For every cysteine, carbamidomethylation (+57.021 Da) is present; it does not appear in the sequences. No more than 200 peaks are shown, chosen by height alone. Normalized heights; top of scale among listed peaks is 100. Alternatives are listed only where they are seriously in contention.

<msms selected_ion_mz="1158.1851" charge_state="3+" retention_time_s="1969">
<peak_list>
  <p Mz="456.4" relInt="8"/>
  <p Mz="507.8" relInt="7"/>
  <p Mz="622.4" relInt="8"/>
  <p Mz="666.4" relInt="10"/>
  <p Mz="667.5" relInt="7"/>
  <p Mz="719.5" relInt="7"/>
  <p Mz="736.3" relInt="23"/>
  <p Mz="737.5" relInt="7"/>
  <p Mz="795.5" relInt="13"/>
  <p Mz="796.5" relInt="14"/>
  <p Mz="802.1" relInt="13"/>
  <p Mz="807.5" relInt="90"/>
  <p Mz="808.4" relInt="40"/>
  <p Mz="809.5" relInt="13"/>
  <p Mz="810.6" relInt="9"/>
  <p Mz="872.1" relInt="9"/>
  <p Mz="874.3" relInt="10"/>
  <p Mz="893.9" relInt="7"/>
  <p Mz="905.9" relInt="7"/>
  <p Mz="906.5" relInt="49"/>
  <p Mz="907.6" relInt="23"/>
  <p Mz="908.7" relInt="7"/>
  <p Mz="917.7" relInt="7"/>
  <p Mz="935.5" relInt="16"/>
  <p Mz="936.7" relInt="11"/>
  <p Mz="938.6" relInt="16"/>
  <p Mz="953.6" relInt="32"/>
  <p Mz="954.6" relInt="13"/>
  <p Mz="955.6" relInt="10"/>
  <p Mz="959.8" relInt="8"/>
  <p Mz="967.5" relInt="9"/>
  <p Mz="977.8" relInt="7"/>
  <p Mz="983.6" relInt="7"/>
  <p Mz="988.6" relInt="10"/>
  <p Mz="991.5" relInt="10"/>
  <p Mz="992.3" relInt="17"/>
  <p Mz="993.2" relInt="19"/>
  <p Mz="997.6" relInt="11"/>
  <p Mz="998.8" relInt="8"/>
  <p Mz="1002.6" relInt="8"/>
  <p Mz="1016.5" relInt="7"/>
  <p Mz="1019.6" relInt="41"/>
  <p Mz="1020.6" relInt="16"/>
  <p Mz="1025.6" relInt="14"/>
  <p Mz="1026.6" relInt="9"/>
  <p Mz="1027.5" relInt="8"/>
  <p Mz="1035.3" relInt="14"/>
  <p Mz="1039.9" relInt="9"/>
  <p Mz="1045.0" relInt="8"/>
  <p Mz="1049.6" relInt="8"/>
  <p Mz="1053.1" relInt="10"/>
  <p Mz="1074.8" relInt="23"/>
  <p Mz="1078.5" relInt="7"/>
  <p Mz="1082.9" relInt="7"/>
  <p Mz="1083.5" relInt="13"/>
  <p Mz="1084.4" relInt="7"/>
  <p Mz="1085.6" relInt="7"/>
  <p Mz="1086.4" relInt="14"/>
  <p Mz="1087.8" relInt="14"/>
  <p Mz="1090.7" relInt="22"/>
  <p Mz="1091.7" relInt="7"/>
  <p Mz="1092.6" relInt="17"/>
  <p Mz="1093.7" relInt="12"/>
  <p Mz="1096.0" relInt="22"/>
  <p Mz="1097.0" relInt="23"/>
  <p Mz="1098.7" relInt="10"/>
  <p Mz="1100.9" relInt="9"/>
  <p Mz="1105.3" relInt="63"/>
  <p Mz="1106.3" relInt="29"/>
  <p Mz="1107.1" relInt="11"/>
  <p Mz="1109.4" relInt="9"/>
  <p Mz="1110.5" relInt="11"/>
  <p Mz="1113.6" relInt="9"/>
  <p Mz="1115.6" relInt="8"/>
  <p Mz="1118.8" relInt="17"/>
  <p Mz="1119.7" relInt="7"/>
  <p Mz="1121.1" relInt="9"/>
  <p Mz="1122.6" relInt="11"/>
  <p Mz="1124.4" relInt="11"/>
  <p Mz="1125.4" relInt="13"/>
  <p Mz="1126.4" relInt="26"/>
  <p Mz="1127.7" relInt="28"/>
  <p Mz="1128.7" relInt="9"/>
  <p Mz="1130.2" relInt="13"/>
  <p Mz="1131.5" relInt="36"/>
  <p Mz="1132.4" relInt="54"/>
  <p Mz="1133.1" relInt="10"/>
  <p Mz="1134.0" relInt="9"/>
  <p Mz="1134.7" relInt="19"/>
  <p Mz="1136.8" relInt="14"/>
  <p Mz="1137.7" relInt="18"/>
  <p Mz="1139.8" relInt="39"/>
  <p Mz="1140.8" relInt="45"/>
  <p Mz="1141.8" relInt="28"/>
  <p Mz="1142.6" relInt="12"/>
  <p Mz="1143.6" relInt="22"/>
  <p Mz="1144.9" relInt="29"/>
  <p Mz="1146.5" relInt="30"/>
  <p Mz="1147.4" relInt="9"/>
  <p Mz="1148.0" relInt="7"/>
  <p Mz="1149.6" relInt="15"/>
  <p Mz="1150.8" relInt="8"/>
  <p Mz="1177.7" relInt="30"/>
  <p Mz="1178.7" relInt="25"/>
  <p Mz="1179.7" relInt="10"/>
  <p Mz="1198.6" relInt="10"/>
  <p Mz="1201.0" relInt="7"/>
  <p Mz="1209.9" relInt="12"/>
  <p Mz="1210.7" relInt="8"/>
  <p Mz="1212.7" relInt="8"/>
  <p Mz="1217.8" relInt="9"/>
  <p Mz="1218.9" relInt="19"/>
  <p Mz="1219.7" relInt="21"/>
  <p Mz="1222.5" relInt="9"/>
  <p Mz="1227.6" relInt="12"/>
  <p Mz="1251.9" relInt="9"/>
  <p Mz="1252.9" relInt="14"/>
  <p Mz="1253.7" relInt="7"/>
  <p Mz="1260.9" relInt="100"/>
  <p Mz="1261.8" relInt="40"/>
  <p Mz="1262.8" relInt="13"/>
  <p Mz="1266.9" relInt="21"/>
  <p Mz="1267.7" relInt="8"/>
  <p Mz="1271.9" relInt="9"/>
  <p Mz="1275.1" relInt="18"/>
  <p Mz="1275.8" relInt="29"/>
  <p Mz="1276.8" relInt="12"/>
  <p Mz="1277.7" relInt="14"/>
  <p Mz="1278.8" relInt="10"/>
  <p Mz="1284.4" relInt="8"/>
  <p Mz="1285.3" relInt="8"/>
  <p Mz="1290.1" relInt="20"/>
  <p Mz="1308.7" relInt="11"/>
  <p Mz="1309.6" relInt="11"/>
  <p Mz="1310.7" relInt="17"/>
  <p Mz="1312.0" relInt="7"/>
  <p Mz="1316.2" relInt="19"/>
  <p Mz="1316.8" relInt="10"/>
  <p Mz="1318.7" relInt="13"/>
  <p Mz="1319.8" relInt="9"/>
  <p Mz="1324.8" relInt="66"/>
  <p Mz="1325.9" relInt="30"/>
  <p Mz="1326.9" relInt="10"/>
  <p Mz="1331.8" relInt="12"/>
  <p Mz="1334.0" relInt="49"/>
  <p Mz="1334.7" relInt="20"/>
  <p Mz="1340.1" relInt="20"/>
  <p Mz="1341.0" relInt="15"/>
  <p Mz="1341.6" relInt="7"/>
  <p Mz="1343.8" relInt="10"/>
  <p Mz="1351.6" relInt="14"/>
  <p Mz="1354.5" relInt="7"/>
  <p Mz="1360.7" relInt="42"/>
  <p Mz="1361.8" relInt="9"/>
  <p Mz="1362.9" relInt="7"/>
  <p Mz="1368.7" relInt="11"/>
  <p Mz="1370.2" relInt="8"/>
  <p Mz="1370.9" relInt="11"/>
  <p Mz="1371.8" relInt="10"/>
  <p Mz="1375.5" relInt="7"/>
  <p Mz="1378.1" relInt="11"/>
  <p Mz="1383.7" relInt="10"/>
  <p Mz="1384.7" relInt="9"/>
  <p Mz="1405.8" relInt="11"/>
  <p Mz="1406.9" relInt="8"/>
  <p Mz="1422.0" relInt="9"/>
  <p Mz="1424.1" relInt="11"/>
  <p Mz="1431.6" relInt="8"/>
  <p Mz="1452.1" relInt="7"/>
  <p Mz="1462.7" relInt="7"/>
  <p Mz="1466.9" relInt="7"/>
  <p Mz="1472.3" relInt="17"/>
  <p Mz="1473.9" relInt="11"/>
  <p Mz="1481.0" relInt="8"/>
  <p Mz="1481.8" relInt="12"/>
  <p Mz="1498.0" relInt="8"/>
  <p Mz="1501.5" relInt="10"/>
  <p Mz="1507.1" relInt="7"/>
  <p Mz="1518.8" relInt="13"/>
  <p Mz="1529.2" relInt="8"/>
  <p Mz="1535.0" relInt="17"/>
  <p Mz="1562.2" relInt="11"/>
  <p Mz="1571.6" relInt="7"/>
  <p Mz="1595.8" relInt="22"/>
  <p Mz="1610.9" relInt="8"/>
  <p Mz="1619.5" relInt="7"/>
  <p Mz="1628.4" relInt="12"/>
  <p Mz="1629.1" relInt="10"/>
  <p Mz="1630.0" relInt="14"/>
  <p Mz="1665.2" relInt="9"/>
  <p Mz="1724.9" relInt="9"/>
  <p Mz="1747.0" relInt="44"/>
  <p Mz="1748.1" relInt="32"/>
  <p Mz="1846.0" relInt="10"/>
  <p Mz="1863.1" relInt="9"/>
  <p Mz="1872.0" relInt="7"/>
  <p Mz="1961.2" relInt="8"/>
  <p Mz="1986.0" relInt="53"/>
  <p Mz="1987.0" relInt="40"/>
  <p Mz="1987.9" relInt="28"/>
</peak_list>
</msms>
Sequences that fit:
- SAEKDTYGTPVQQLTEEDGDMSALVANCEDAK | 99%
Modified residues: only the fixed ones
Chemical formula: C142H226N38O59S2
Calculated monoisotopic mass: 3471.5294 Da
Error: +1.2 ppm
Matched intensity: 29%
Bonds covered: 18 of 31
Source protein: Hypothetical_protein_-_conserved (LINF_190017000, A0A6L0XFL6)
Location: 268-299
Taxon: Leishmania infantum
Annotated peaks: y5 622.4, y6 736.3, y7 807.5, y8 906.5, y9 1019.6, y10 1090.7, y11 1177.7, y12 1308.7, y15 1595.8, y16 1724.9, y20^2 1098.7, y23^2 1260.9, y28^2 1529.2, b7 795.5, b9 953.6, b11 1149.6, b12 1277.7, b13 1405.8, b14 1518.8, b23^2 1227.6, b24^2 1284.4, b25^2 1334.0, b30^2 1628.4, y9-17 1002.6, b9-18 935.5, b19-18^2 1016.5, b21-18^2 1139.8, b25-18^2 1324.8, b30-18^2 1619.5, b19^2 or y19-18^2 1025.6, y6 13C 737.5, y7 13C 808.4, y8 13C 907.6, b9-18 13C 936.7, b9 13C 954.6, y9 13C 1020.6, y10 13C 1091.7, b11 13C 1150.8, y11 13C 1178.7, b12 13C 1278.8, b13 13C 1406.9

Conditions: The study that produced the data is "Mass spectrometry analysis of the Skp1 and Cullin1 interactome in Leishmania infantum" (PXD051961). Taxonomy: Leishmania infantum. Conditions of this sample: material: promastigote cells; genotype: parental Cas9 T7 (untagged control); treatment: anti-myc pull-down, no bait (control); extract: anti-myc immunoprecipitate, on-bead tryptic digest. The proteins underwent trypsin digestion. Precursors were fragmented using CID; instrument: LTQ Orbitrap Velos. Fragment tolerance: 0.5 m/z.